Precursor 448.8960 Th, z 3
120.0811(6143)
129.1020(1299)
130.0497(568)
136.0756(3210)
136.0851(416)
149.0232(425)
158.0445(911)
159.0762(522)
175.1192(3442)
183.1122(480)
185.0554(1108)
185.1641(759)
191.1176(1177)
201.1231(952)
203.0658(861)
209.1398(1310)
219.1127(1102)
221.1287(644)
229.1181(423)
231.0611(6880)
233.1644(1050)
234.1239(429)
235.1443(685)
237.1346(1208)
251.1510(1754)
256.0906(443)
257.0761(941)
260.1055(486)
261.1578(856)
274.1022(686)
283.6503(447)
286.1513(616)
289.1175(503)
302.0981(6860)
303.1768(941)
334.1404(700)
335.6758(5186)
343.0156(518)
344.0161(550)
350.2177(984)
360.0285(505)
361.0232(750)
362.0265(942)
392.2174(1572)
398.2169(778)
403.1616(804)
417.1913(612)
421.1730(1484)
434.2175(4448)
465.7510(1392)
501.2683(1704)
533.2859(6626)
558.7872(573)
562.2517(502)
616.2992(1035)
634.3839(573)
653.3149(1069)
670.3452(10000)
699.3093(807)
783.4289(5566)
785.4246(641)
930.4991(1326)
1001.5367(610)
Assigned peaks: 175.1192 (y1 +R); 303.1768 (y2 +Q); 434.2175 (y3 +M); 533.2859 (y4 +V); 670.3452 (y5 +H); 335.6758 (y5(2+)); 783.4289 (y6 +L); 392.2174 (y6(2+)); 930.4991 (y7 +F); 465.7510 (y7(2+)); 1001.5367 (y8 +A); 501.2683 (y8(2+)); 558.7872 (y9(2+) +D); 616.2992 (y10(2+) +N[Deamidated]); 229.1181 (b2 +IN[Deamidated]); 562.2517 (b5 +DAF); 286.1513 (y2-NH3); 417.1913 (y3-NH3); 653.3149 (y5-NH3); 201.1231 (a2); 191.1176 (int(AF-CO)); 203.0658 (int(N[Deamidated]D-CO)); 209.1398 (int(HV-CO)); 219.1127 (int(AF)); 231.0611 (int(N[Deamidated]D)); 233.1644 (int(FL-CO)); 237.1346 (int(HV)); 251.1510 (int(LH)); 260.1055 (int(MQ)); 261.1578 (int(FL)); 302.0981 (int(N[Deamidated]DA)); 334.1404 (int(DAF)); 350.2177 (int(LHV)); 398.2169 (int(FLH)); 120.0811 (immonium F)
Leading candidate: IN[Deamidated]DAFLHVMQR
How sure: firm, 99%
Modified residues: deamidation on N2
Monoisotopic mass: 1343.6656 Da
Mass error: +0.4 ppm
Intensity explained: 79%
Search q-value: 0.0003
Measured neutral mass: 1343.666 Da
Stretches of unproven order: none

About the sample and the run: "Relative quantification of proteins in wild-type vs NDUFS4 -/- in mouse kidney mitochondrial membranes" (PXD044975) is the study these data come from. The sample comes from Mus musculus. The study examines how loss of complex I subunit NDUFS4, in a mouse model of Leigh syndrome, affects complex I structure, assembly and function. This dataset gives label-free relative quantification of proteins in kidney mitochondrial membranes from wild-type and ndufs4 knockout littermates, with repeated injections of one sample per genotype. Recorded for this sample: material: kidney mitochondrial membranes; genotype: wild type; health: healthy; time: age 4-5 weeks. The protease used was trypsin. The mass spectrometer used was Q Exactive HF, with HCD as the fragmentation method.